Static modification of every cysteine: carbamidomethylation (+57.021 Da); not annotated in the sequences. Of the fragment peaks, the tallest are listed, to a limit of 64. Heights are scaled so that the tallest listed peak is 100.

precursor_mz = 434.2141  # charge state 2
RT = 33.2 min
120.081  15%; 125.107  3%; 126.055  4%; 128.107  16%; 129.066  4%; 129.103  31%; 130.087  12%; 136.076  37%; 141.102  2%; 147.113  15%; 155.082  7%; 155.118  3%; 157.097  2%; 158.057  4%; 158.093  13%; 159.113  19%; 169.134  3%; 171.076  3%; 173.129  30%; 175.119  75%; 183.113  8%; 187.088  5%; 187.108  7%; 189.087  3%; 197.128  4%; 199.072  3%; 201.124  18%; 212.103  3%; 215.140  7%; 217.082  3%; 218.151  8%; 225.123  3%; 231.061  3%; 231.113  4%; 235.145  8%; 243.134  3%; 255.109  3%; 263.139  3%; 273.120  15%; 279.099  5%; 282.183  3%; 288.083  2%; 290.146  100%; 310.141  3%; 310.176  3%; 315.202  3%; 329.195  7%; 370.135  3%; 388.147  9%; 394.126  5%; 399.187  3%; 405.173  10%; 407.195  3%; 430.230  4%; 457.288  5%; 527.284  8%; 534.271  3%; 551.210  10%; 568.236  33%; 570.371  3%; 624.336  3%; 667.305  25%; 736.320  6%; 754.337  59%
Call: ISVYDDR
Conf.: 99%
PTMs: none
Calculated mass: 866.4134 Da
Share of listed intensity explained: 69%
Backbone bonds with an ion: 6 of 6
Protein match: Cyclic nucleotide-binding protein (TDE_2616, Q73JF9)
Residues: 187-193
Neutral mass: 866.414 Da
Assignments: 136.076 is immonium Y, 158.093 is y1-NH3, 159.113 is int(SV-CO), 173.129 is a2, 175.119 is y1, 183.113 is b2-H2O, 187.108 is int(SV), 201.124 is b2, 231.061 is int(DD), 235.145 is int(VY-CO), 263.139 is int(VY), 273.120 is y2-NH3, 279.099 is int(YD), 282.183 is b3-H2O, 290.146 is y2, 388.147 is y3-NH3, 394.126 is int(YDD), 405.173 is y3, 551.210 is y4-NH3, 568.236 is y4, 667.305 is y5, 736.320 is y6-H2O, 754.337 is y6

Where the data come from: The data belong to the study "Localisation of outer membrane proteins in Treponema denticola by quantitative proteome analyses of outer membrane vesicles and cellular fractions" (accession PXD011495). Species of origin: Treponema denticola ATCC 35405. The sample: strain: ATCC 35405. The proteins were cleaved with trypsin. Tandem mass spectra were obtained on Q Exactive by means of HCD fragmentation.